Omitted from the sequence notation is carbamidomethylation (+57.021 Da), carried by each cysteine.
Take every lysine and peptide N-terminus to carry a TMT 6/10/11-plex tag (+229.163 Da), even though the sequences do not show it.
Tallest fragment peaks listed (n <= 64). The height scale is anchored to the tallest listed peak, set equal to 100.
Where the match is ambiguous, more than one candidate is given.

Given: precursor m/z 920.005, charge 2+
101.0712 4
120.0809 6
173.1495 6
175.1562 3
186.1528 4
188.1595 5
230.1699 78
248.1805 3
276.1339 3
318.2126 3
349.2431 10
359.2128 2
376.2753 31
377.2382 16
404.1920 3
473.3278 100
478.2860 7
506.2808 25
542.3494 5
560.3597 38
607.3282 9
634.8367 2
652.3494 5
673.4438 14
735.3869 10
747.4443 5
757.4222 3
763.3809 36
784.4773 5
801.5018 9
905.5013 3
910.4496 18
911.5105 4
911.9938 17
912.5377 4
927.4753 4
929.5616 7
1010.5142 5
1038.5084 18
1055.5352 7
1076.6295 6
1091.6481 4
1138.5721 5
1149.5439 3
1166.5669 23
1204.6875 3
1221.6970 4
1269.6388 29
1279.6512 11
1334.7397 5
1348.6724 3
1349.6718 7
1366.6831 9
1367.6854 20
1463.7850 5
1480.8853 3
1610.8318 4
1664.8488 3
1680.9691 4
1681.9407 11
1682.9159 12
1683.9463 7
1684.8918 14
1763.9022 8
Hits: {"FEEQFQQLSPK": "99%"}
Formula: C79[13C]8H133N17[15N]2O24
Share of listed intensity explained: 71%
Bonds covered: 10 of 10
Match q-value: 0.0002
Protein match: Type VII secretion system extracellular protein A (esxA, Q99WU4)
Observed mass: 1837.995 Da
Residues the ladder does not order: none
Fragment ions:
101.0712 4 immonium Q
120.0809 6 immonium F
173.1495 6 ?
175.1562 3 ?
186.1528 4 ?
188.1595 5 ?
230.1699 78 tag ion
248.1805 3 ?
276.1339 3 internal-QF
318.2126 3 ?
349.2431 10 a1
359.2128 2 ?
376.2753 31 y1
377.2382 16 b1
404.1920 3 internal-QFQ
473.3278 100 y2
478.2860 7 a2
506.2808 25 b2
542.3494 5 y3-H2O
560.3597 38 y3
607.3282 9 a3
634.8367 2 ?
652.3494 5 ?
673.4438 14 y4
735.3869 10 a4
747.4443 5 ?
757.4222 3 ?
763.3809 36 b4
784.4773 5 y5-NH3
801.5018 9 y5
905.5013 3 ?
910.4496 18 b5
911.5105 4 ?
911.9938 17 ?
912.5377 4 y6-NH3
927.4753 4 ?
929.5616 7 y6
1010.5142 5 a6
1038.5084 18 b6
1055.5352 7 ?
1076.6295 6 y7
1091.6481 4 ?
1138.5721 5 a7
1149.5439 3 b7-NH3
1166.5669 23 b7
1204.6875 3 y8
1221.6970 4 ?
1269.6388 29 ?
1279.6512 11 b8
1334.7397 5 ?
1348.6724 3 b9-H2O
1349.6718 7 ?
1366.6831 9 b9
1367.6854 20 ?
1463.7850 5 ?
1480.8853 3 ?
1610.8318 4 ?
1664.8488 3 ?
1680.9691 4 ?
1681.9407 11 ?
1682.9159 12 ?
1683.9463 7 ?
1684.8918 14 ?
1763.9022 8 ?

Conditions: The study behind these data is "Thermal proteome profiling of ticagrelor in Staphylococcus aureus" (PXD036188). Sample organism: Staphylococcus aureus. Experimental condition: tmt mix: ticagrelor doses and temperatures (2D thermal proteome profiling). Protease for the digest: trypsin. Recorded on Q Exactive.